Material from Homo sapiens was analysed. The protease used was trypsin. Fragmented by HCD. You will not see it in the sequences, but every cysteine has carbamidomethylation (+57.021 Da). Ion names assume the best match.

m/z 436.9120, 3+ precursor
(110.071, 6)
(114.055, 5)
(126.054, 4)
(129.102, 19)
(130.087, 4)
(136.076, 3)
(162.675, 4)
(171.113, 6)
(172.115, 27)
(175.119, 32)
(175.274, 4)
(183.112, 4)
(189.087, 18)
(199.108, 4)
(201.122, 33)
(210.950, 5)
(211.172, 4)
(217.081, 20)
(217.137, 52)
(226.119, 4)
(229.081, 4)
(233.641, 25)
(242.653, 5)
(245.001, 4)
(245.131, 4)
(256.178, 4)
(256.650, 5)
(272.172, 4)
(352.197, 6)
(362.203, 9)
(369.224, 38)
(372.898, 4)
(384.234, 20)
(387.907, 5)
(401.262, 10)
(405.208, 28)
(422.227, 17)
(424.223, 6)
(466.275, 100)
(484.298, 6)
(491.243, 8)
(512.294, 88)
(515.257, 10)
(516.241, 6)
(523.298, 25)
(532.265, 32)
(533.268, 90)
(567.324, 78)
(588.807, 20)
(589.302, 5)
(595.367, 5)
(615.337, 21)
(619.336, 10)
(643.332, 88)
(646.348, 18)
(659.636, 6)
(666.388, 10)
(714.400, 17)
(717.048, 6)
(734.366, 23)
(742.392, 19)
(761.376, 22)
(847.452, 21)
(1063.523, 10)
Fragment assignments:
171.113,int. TP-CO
175.119,y1
183.112,int. VT-H2O
199.108,int. TP
201.122,int. VT
233.641,y4^2+
256.178,b2
256.650,b4^2+
272.172,y2
352.197,y3-NH3
369.224,y3
384.234,b3
422.227,b7^2+
466.275,y4
484.298,a4
512.294,b4
567.324,y5
615.337,a5
643.332,b5
666.388,y6
Ranked matches:
* RVQQMVTPPPR [high, 99%]
Modified residues: none
Molecular formula: C56H97N19O15S
Mass error: +0.7 ppm
Share of listed intensity explained: 49%
Bonds covered: 9 of 10
Species: Homo sapiens
Residues the ladder does not order: R1-V2